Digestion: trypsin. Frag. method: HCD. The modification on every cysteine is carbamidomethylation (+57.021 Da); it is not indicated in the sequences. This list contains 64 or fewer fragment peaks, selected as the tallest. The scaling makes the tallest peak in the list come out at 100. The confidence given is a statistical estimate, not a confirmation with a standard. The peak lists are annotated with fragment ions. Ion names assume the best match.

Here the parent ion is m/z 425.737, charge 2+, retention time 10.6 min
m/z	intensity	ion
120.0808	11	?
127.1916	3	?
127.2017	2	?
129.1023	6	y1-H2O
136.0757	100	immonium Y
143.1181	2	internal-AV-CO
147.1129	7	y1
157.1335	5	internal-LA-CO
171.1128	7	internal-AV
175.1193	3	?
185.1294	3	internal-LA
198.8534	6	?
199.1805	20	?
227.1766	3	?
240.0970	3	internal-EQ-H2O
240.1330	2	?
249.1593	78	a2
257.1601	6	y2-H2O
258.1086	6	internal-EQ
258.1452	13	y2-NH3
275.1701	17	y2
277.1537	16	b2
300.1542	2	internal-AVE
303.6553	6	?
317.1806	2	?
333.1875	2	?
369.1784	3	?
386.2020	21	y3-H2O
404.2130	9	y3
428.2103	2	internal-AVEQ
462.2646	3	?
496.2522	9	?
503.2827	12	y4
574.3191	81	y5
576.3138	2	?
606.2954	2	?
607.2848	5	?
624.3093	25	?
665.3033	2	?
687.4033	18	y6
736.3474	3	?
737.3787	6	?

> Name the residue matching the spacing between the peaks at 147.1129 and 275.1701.
Gap of 128.0572 observed, consistent with residue mass 128.0586 for glutamine (Q).

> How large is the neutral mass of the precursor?
Take the m/z, subtract 1.00728, multiply what remains by 2, and you get 849.459 Da.

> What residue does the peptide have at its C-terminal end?
Lysine, symbol K.

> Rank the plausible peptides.
YLAVEQK
Reliability: very strong, 99%

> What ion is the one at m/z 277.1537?
The peak at m/z 277.1537 comes from b2, that is, the first 2 residues (YL), charge 1+.

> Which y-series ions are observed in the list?
y1, y2, y3, y4, y5 and y6.

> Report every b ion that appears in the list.
b2.

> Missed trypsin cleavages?
Missed sites: 0.